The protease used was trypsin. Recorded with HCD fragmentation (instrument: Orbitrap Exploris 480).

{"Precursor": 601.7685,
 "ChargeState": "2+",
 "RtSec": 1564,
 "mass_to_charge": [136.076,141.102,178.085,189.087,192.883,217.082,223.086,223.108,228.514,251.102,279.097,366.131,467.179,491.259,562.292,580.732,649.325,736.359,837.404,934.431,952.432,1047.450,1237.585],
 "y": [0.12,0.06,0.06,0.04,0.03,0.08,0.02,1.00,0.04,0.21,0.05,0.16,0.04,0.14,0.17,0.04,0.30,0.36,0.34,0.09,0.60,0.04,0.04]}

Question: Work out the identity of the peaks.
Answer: y5 at 491.259 | y6 at 562.292 | y7 at 649.325 | y8 at 736.359 | y9 at 837.404 | y10 at 952.432 | b2 at 251.102 | b3 at 366.131 | b4 at 467.179 | y10-H2O at 934.431 | a2 at 223.108 | TS internal at 189.087 | DT internal at 217.082 | YD internal at 279.097 | immonium Y at 136.076

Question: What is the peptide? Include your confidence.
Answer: SYDTSSASSAAR
Confidence: near certain